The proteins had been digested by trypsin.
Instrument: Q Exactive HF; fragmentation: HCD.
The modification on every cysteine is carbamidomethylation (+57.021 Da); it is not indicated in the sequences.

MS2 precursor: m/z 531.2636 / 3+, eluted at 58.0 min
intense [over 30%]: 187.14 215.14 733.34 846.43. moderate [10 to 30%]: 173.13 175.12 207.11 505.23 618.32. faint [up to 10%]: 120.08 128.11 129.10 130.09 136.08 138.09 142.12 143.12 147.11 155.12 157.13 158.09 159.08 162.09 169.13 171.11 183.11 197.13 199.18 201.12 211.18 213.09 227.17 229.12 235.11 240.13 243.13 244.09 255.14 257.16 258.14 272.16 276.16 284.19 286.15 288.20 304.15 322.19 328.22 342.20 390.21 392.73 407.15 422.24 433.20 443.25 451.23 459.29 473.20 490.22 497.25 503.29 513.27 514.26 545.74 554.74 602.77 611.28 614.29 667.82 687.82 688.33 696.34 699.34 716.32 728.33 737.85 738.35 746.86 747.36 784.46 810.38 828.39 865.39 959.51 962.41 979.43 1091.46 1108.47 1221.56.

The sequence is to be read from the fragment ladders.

The precursor ion at m/z 531.2636 carries charge 3+, so its neutral mass is 1590.769 Da.

We read the y series from the C-terminus, starting from water plus a proton (19.018):
y1 175.12: +156.10 = R
y2 322.19: +147.07 = F
y3 451.23: +129.04 = E
y4 614.29: +163.06 = Y
y5 728.33: +114.04 = N
y6 865.39: +137.06 = H
y7 979.43: +114.04 = N
y8 1108.47: +129.04 = E
y9 1221.56: +113.09 = L/I
Final y -> MH+: 370.22 = residues left unassigned

For the b series, read from the N-terminus and start from a proton (1.007):
b2 201.12: +200.11 = possibly L/I + S, or T + V (order not shown)
b3 258.14: +57.02 = G

Joining the ladders at b 258.14 and y 1221.56: 113.08 = L/I

What the steps support is {200.11}GLLENHNYEFR; they leave the rest open. L stands for leucine or isoleucine, which have the same mass.

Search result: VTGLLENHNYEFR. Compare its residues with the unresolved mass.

200.11 = VT (calculated 200.116)
The whole peptide comes to 1590.779 Da, against 1590.769 measured.

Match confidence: 99%
Marked peaks: 173.13 [a(2)], 175.12 [y(1)], 201.12 [b(2)], 120.08 [F immonium], 696.34 [y(11)(2+)], 322.19 [y(2)], 979.43 [y(7)], 611.28 [y(9)(2+)], 1108.47 [y(8)], 728.33 [y(5)], 865.39 [y(6)], 747.36 [y(12)(2+)+i], 746.86 [y(12)(2+)], 136.08 [Y immonium], 272.16 [internal-TGL], 614.29 [y(4)], 545.74 [y(8)-H2O(2+)], 240.13 [b(3)-H2O], 183.11 [b(2)-H2O], 433.20 [y(6)(2+)], 667.82 [y(10)(2+)], 688.33 [y(11)-NH3(2+)+i], 738.35 [y(12)-NH3(2+)], 554.74 [y(8)(2+)], 258.14 [b(3)], 687.82 [y(11)-NH3(2+)], 1221.56 [y(9)], 490.22 [y(7)(2+)], 284.19 [internal-GLL], 602.77 [y(9)-NH3(2+)], 158.09 [y(1)-NH3], 1091.46 [y(8)-NH3], 962.41 [y(7)-NH3], 407.15 [internal-NYE], 451.23 [y(3)], 737.85 [y(12)-H2O(2+)]
Likely co-fragmented peptide: TLLDIDNTR (2+, m/z 530.78): 215.14 [b(2)], 276.16 [y(2)], 328.22 [b(3)], 390.21 [y(3)], 443.25 [b(4)], 505.23 [y(4)], 618.32 [y(5)], 733.34 [y(6)], 846.43 [y(7)], 959.51 [y(8)]